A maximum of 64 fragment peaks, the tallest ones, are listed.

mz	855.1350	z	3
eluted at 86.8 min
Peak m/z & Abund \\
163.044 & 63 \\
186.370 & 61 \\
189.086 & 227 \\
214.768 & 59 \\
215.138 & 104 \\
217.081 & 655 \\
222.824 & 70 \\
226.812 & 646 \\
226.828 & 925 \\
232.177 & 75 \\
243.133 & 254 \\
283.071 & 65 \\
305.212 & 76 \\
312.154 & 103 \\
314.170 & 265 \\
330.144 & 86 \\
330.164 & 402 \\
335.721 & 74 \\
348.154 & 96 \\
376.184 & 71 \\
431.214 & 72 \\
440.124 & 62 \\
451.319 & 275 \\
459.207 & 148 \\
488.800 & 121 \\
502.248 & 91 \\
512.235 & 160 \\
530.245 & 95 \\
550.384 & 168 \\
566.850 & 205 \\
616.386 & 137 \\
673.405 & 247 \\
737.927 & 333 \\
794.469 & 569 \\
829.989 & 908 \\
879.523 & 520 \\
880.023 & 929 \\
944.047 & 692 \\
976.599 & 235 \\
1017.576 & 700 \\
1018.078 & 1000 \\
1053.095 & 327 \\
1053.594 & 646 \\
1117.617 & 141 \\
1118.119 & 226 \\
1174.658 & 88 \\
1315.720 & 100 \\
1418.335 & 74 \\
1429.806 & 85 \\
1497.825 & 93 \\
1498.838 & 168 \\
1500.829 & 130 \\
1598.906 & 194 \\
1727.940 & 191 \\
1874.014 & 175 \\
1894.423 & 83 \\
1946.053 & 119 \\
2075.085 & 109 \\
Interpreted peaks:
- 451.319: y1 +K(tmtpro)
- 550.384: y2 +V
- 976.599: y6
- 488.800: y6++
- 566.850: y7++ +R
- 616.386: y8++ +V
- 673.405: y9++ +N
- 737.927: y10++ +E
- 794.469: y11++ +L
- 829.989: y12++ +A
- 879.523: y13++ +V
- 944.047: y14++ +E
- 1017.576: y15++ +F
- 1053.095: y16++ +A
- 1117.617: y17++ +E
- 217.081: b2 +SE
- 330.164: b3 +L
- 459.207: b4 +E
- 530.245: b5 +A
- 312.154: b3-H2O
- 512.235: b5-H2O
- 189.086: a2
- 431.214: a4
- 502.248: a5
- 215.138: int(EL-CO)
- 243.133: int(EL)
- 314.170: int(LEA)
- 330.144: int(EAF-H2O)
- 348.154: int(EAF)
- 376.184: int(FEV)
- 305.212: cleaved tag
- 880.023: y13++ isotope
- 1018.078: y15++ isotope
- 1053.594: y16++ isotope
- 1118.119: y17++ isotope
Plausible peptides:
#1 SELEAFEVALENVRPTVEVK(tmtpro): 99%
Modified residues: a TMTpro tag on K20 | Intensity explained: 75% | Cleavages seen: 15 of 19 | Precursor neutral mass: 2562.383 Da | Order not shown by the fragments: S1-E2, P15-E18

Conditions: Peptides were generated by digestion with trypsin. The spectra were recorded on Orbitrap Fusion Lumos.